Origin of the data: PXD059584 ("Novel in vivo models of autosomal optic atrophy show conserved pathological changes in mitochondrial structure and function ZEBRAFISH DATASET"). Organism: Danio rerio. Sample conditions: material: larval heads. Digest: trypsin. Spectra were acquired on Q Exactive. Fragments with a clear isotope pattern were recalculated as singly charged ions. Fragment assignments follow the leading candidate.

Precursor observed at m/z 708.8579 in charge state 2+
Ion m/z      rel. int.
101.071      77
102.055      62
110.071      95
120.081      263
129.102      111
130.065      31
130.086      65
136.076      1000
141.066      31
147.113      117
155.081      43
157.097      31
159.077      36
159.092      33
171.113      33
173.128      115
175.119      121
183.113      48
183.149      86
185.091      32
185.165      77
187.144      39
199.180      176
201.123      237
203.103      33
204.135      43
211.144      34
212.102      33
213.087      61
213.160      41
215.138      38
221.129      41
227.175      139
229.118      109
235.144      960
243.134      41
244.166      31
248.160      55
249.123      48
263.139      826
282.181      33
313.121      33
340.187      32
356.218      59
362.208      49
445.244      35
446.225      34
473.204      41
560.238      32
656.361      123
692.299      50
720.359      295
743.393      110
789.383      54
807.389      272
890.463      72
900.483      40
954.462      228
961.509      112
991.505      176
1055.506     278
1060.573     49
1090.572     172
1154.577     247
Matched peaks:
y1: 147.113
y2: 248.160
y6: 720.359
y7: 807.389
y8: 954.462
y9: 1055.506
y10: 1154.577
b2: 263.139
b3: 362.208
y1-H2O: 129.102
y1-NH3: 130.086
y4-CH4SO: 446.225
y6-CH4SO: 656.361
y7-CH4SO: 743.393
y7-H2O: 789.383
y8-CH4SO: 890.463
y9-CH4SO: 991.505
y10-CH4SO: 1090.572
b4-H2O: 445.244
a2: 235.144
int SP-CO: 157.097
int VT-CO: 173.128
int VT-H2O: 183.113
int PL-CO: 183.149
int SP: 185.091
int VT: 201.123
int PL: 211.144
int TF-CO: 221.129
int TF: 249.123
int PLM(+15.99)D: 473.204
imm. F: 120.081
imm. Y: 136.076
Candidate: YVVTFSPLM(+15.99)DTK
Confidence: 99%
Not ruled out: nothing close
Mods: oxidation on M9 | Chemical formula: C65H101N13O20S | Precursor error: +0.4 ppm | Protein's organism: Danio rerio | Observed mass: 1415.701 Da